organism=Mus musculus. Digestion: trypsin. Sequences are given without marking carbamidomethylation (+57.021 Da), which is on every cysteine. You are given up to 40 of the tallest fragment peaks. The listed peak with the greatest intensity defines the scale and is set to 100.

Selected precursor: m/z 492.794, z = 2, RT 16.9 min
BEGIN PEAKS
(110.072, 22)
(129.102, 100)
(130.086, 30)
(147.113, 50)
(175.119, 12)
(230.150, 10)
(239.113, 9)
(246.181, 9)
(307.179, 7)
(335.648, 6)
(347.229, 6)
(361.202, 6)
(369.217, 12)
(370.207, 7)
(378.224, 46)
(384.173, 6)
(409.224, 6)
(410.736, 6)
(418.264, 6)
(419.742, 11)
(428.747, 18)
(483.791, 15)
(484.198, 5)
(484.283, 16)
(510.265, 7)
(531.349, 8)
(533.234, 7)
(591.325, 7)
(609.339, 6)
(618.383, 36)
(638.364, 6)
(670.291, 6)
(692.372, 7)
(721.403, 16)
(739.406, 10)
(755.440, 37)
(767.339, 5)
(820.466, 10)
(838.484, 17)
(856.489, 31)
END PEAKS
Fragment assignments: 147.113 = y1; 246.181 = y2; 347.229 = y3; 418.264 = y4; 531.349 = y5; 618.383 = y6; 755.440 = y7; 378.224 = y7^2; 856.489 = y8; 428.747 = y8^2; 230.150 = b2; 638.364 = b6; 739.406 = b7; 370.207 = b7^2; 838.484 = b8; 419.742 = b8^2; 129.102 = y1-18; 130.086 = y1-17; 369.217 = y7-18^2; 721.403 = b7-18; 361.202 = b7-18^2; 820.466 = b8-18; 410.736 = b8-18^2; 483.791 = prec-18^2; 484.283 = prec-17^2; 239.113 = internal TH; 110.072 = Imm-H
Best match: KTHSLATVK
Certainty: very high
Other possibilities: -
Elemental formula: C43H77N13O13
Cleavages seen: 8 of 8
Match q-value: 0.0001
From protein: Hexokinase HKDC1 (Hkdc1, Q91W97)
Protein positions: 502-510
Species: Mus musculus